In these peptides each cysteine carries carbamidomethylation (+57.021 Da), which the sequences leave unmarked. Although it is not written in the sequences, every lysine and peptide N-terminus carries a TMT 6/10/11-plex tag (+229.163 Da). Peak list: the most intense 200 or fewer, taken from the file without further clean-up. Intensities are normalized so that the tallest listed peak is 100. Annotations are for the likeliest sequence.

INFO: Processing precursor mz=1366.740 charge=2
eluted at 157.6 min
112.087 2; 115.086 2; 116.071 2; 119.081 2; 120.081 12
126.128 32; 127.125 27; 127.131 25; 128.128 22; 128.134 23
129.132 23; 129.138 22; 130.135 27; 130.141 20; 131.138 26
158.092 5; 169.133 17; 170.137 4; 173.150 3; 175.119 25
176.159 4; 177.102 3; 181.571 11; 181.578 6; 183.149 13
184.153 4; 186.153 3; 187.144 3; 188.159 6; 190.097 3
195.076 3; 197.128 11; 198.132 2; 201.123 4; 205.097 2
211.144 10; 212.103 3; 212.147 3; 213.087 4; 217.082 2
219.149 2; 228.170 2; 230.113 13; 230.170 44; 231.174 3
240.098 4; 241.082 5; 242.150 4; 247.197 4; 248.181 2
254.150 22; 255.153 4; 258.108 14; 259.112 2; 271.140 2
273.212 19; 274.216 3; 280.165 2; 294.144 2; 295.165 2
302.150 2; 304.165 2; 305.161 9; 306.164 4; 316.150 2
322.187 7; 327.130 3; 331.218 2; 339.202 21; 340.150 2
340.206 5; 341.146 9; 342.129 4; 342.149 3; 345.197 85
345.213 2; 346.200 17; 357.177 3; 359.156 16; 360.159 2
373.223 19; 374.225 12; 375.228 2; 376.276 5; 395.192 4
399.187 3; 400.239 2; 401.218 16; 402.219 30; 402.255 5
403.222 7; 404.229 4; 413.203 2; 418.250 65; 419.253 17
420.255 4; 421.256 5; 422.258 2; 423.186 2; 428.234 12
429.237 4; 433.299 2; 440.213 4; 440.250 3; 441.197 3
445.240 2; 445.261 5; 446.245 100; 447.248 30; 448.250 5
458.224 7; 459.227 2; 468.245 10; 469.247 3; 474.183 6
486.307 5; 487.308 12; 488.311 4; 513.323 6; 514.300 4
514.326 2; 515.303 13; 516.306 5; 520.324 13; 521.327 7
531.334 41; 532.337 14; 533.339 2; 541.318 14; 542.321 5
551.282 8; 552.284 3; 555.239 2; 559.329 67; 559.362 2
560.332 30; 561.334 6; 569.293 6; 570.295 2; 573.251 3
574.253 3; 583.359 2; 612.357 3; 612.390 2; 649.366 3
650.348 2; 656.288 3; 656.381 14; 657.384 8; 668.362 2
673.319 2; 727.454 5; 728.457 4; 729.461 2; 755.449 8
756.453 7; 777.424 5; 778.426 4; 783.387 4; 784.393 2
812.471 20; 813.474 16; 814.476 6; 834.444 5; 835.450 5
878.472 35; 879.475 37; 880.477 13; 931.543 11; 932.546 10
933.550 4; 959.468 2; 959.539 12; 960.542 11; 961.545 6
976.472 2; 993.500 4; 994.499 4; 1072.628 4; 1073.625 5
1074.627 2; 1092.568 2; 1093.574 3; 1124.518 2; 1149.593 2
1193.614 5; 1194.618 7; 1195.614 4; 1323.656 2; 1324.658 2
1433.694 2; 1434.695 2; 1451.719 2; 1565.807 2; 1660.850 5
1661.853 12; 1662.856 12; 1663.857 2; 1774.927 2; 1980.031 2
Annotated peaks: y1 at 175.119, y2 at 322.187, y3 at 421.256, y4 at 520.324, y5 at 649.366, y6 at 777.424, y7 at 878.472, y8 at 993.500, y9 at 1092.568, y10 at 1193.614, y14 at 1660.850, b1 at 345.197, b2 at 446.245, b3 at 559.329, b4 at 656.381, b5 at 755.449, b6 at 812.471, b7 at 959.539, b8 at 1072.628, y1-17 at 158.092, y2-17 at 305.161, y8-17 at 976.472, y12-17 at 1433.694, b2-18 at 428.234, b3-18 at 541.318, a2 at 418.250, a3 at 531.334, a5 at 727.454, a7 at 931.543, int. PV-28 at 169.133, int. GF-28 at 177.102, int. LP-28 at 183.149, int. PV at 197.128, int. TV at 201.123, int. GF at 205.097, int. LP at 211.144, int. TQ-18 at 212.103, int. DT at 217.082, int. TQ at 230.113, int. QE-18 at 240.098, int. IQ at 242.150, int. PVG at 254.150, int. QE at 258.108, int. VGF at 304.165, int. TVD at 316.150, int. PIQ at 339.202, int. QET-18 at 341.146, int. QEV at 357.177, int. QET at 359.156, int. PVGF at 401.218, int. QETV at 458.224, int. PIQE at 468.245, int. DTQE at 474.183, int. PVGFI at 514.300, int. PIQET at 569.293, int. PIQETV at 668.362, immonium R-17 at 112.087, immonium F at 120.081, intact tag at 230.170, tag reporter at 126.128, tag reporter at 127.125, tag reporter at 127.131, tag reporter at 128.128, tag reporter at 128.134, tag reporter at 129.132, tag reporter at 129.138, tag reporter at 130.135, tag reporter at 130.141, tag reporter at 131.138, int. PV-28 13C at 170.137, int. LP-28 13C at 184.153, int. PV 13C at 198.132, int. LP 13C at 212.147, intact tag 13C at 231.174, int. PVG 13C at 255.153, int. QE 13C at 259.112, y2-17 13C at 306.164, int. PIQ 13C at 340.206, int. QET-18 13C at 342.149, b1 13C at 346.200, int. QET 13C at 360.159, a2 13C at 419.253, a2 13C2 at 420.255, y3 13C at 422.258, b2-18 13C at 429.237, b2 13C at 447.248, b2 13C2 at 448.250, int. QETV 13C at 459.227, int. PIQE 13C at 469.247, y4 13C at 521.327, a3 13C at 532.337, a3 13C2 at 533.339, b3-18 13C at 542.321, b3 13C at 560.332, b3 13C2 at 561.334, int. PIQET 13C at 570.295, b4 13C at 657.384, a5 13C at 728.457, a5 13C2 at 729.461, b5 13C at 756.453, y6 13C at 778.426, b6 13C at 813.474, b6 13C2 at 814.476, y7 13C at 879.475, y7 13C2 at 880.477, a7 13C at 932.546, a7 13C2 at 933.550, b7 13C at 960.542, b7 13C2 at 961.545, y8 13C at 994.499, b8 13C at 1073.625, b8 13C2 at 1074.627, y10 13C at 1194.618, y10 13C2 at 1195.614, y12-17 13C at 1434.695
Proposed peptides:
1. DTLPVGFIPIQETVDTQEVVFR 0.99
Calculated monoisotopic mass: 2731.4635 Da; Share of listed intensity explained: 80%; From protein: Multivesicular body subunit 12B (Mvb12b, Q6KAU4)

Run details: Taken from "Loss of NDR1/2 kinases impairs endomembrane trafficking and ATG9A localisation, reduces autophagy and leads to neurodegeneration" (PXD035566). organism=Mus musculus. Conditions of this sample: strain: C57BL/6J background; material: hippocampus; time: postnatal day 20; extract: total proteome (phospho-enrichment flow-through), high-pH reversed-phase fraction; tmt mix: 5 control and 5 Ndr1/2 double knockout hippocampi; fraction: high-pH fraction 4. Enzymatic digestion was performed using trypsin. Spectra from Orbitrap Eclipse, fragmentation method HCD.